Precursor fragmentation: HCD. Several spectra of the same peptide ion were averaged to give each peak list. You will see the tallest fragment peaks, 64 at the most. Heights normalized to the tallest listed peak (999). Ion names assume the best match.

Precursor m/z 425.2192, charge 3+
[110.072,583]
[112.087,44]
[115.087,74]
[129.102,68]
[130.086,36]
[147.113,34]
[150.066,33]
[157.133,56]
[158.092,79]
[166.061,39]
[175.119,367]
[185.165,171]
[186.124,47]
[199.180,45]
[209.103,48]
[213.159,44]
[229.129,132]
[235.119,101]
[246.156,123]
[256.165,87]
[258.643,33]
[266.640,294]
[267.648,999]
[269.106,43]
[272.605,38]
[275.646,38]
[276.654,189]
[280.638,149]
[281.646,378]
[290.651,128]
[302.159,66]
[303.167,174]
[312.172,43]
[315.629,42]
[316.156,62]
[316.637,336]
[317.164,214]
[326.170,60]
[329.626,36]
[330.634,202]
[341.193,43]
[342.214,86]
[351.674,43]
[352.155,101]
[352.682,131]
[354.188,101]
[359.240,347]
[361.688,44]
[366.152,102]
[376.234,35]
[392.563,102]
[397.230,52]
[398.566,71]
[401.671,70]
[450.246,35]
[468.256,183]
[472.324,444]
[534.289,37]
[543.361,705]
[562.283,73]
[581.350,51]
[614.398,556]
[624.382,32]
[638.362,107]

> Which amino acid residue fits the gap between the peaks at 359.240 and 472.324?
Between the peaks lies a gap of 113.084, matching leucine or isoleucine (L/I), for which the residue mass is 113.084.

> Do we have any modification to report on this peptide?
Yes, as follows: trioxidation on C5.

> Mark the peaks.
175.119 y1 | 246.156 y2 | 359.240 y3 | 472.324 y4 | 543.361 y5 | 614.398 y6 | 376.234 y7 2+ | 401.671 b8 2+ | 158.092 y1-NH3 | 229.129 y2-NH3 | 342.214 y3-NH3 | 354.188 b4-H2O | 209.103 internal HA | 256.165 internal AAI | 110.072 imm(H) | 112.087 imm(R-NH3)

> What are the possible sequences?
1) GGRTC(+47.98)HAAIIAR (confidence 99%)

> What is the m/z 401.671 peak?
m/z 401.671 is identified as b8 2+, representing the first 8 residues (GGRTCHAA), charge 2+.